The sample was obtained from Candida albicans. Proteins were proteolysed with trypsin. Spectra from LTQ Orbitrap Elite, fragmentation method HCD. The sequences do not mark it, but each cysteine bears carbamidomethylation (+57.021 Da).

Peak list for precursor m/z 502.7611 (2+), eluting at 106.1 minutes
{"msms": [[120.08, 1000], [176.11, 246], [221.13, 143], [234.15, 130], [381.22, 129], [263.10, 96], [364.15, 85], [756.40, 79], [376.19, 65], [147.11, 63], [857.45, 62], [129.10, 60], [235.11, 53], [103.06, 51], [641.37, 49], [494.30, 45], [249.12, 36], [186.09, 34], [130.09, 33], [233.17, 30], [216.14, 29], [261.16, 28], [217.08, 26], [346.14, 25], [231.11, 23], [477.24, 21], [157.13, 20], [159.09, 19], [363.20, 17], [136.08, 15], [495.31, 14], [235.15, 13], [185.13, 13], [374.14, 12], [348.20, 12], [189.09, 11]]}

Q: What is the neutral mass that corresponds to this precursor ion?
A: 1003.508 Da, from (m/z − 1.00728) × 2.

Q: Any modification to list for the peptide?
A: None to report.

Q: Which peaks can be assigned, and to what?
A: 147.11 y1 +K | 234.15 y2 +S | 381.22 y3 +F | 494.30 y4 +L | 641.37 y5 +F | 756.40 y6 +D | 857.45 y7 +T | 249.12 b2 +FT | 364.15 b3 +D | 129.10 y1-18 | 130.09 y1-17 | 216.14 y2-18 | 363.20 y3-18 | 231.11 b2-18 | 346.14 b3-18 | 221.13 a2 | 189.09 internal-TD-28 | 217.08 internal-TD | 233.17 internal-FL-28 | 235.11 internal-FS | 261.16 internal-FL | 263.10 internal-DF | 348.20 internal-LFS | 376.19 internal-DFL | 477.24 internal-TDFL | 120.08 F immonium

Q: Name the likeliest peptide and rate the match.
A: FTDFLFSK, 0.99

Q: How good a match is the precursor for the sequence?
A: The theoretical value, m/z 502.7580, yields a relative error of +6.1 ppm.

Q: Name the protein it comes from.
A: Mitochondrial pyruvate carrier (CAALFM_C302620CA, A0A1D8PJH2), residues 7 to 14.